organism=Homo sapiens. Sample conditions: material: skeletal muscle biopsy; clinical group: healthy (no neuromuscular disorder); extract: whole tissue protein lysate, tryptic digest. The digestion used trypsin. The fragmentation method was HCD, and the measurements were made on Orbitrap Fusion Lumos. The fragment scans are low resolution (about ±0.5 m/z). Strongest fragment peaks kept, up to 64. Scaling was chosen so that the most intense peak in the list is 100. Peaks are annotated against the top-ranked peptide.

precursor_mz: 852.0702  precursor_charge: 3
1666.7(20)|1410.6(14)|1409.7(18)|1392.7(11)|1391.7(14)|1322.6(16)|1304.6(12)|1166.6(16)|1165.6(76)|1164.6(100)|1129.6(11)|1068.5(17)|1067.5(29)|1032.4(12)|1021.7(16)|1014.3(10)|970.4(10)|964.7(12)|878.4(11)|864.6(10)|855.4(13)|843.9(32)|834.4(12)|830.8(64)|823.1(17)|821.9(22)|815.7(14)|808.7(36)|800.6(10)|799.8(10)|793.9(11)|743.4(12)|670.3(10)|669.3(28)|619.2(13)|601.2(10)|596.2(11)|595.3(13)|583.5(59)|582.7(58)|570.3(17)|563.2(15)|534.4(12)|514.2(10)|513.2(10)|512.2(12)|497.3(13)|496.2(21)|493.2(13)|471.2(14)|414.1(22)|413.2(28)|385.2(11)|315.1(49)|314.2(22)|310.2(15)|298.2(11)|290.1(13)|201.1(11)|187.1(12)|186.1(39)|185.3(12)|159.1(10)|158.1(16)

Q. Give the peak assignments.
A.
| m/z | ion |
|---|---|
| 310.2 | y2 +YK |
| 496.2 | y3 +W |
| 595.3 | y4 +V |
| 970.4 | y7 +FEV |
| 1067.5 | y8 +P |
| 534.4 | y8(2+) |
| 1164.6 | y9 +P |
| 582.7 | y9(2+) |
| 1322.6 | y11 +GT |
| 1409.7 | y12 +S |
| 186.1 | b2 +NA |
| 315.1 | b3 +E |
| 743.4 | b7 |
| 1032.4 | b9 +C[Carbamidomethyl]E |
| 1304.6 | y11-18 |
| 1391.7 | y12-18 |
| 1014.3 | b9-18 |
| 158.1 | a2 |
| 159.1 | W immonium |
| 1068.5 | y8 iso1 |
| 1165.6 | y9 iso1 |
| 1392.7 | y12-18 iso1 |
| 1410.6 | y12 iso1 |

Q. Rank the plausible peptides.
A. NAEVSLEC[Carbamidomethyl]ELSGTPPFEVVWYK
Reliability: 0.90

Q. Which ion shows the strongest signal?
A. That peak, m/z 1164.6, is y9: the last 9 residues (PPFEVVWYK), charge 1+.

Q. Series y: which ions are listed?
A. y2, y3, y4, y7, y8, y9, y11 and y12.